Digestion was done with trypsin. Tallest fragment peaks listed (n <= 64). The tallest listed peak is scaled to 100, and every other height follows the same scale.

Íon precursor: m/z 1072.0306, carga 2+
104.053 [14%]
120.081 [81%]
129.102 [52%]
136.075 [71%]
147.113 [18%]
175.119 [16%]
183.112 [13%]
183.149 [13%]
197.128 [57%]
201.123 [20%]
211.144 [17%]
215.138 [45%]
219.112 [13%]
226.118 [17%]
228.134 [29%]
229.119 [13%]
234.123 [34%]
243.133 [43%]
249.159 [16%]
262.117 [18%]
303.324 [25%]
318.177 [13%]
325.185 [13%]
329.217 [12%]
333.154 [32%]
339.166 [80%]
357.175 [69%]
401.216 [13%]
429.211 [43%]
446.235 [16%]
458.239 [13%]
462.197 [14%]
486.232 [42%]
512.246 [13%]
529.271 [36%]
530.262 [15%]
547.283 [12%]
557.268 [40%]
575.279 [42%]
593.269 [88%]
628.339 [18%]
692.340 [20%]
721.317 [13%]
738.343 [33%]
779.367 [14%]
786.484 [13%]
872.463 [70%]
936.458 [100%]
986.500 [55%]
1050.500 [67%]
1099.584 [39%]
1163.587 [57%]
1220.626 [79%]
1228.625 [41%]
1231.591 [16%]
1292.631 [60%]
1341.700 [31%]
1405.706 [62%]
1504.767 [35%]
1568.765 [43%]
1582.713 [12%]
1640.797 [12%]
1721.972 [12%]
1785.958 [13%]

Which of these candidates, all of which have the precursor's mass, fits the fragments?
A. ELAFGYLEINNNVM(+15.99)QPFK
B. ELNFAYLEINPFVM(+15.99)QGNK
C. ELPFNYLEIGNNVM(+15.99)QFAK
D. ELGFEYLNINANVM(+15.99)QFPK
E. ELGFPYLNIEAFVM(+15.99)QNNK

Final answer: B, ELNFAYLEINPFVM(+15.99)QGNK.

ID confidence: 0.99
Peak labels: imm. M 104.053 | imm. F 120.081 | y1-H2O 129.102 | imm. Y 136.075 | y1 147.113 | a2 215.138 | FA internal 219.112 | LN internal 228.134 | NF-CO internal 234.123 | b2 243.133 | NF internal 262.117 | y3 318.177 | INP internal 325.185 | NFA internal 333.154 | b3-H2O 339.166 | b3 357.175 | y4-NH3 429.211 | y4 446.235 | NPFV internal 458.239 | b4-H2O 486.232 | y5-CH4SO 529.271 | a5 547.283 | b5-H2O 557.268 | b5 575.279 | y5 593.269 | y6-CH4SO 628.339 | y6 692.340 | b6-NH3 721.317 | b6 738.343 | y8-CH4SO 872.463 | y8 936.458 | y9-CH4SO 986.500 | y9 1050.500 | y10-CH4SO 1099.584 | y10 1163.587 | y11-CH4SO 1228.625 | y11 1292.631 | y12 1405.706 | y13-CH4SO 1504.767 | y13 1568.765